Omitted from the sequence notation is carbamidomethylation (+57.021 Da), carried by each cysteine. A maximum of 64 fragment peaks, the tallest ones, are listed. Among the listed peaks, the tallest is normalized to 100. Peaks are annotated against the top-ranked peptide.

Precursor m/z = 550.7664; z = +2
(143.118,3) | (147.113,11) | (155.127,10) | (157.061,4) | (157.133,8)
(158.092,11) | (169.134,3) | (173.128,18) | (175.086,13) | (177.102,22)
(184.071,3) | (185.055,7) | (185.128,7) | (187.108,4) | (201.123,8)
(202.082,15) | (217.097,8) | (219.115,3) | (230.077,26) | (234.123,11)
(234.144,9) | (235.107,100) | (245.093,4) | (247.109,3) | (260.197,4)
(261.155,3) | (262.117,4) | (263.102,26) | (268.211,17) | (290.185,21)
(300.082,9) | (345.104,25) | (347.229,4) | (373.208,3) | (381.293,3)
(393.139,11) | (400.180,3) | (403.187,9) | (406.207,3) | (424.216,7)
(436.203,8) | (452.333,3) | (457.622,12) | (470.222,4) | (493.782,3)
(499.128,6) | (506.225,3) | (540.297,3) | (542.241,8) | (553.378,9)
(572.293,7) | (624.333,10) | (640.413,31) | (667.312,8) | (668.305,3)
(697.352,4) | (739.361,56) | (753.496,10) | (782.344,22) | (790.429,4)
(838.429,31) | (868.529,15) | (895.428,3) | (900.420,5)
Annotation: y1 = 147.11; y2 = 234.14; y3 = 347.23; y5 = 624.33; y6 = 739.36; y7 = 838.43; b2 = 263.10; b2-H2O = 245.09; a2 = 235.11; int N[Deamidated]NY = 393.14; int N[Deamidated]NYL = 506.23
Potential peptides: {"DFVN[Deamidated]NYLSK": "95%"}
Modified residues: deamidation on N4
Formula: C50H73N11O17
Mass error: -0.3 ppm
Backbone bonds with an ion: 6 of 8
Source protein: Mitochondrial inner membrane m-AAA protease component AFG3L2 (AFG3L2, Q9Y4W6)
Protein positions: 174-182
Precursor neutral mass: 1099.518 Da

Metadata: This sample is of Homo sapiens origin. Experimental condition: strain: U2OS; material: whole cell lysate; method: SILAC (light vs heavy arginine), Q Exactive Top10 DDA. The proteins underwent trypsin digestion. The peptide ions were fragmented by HCD.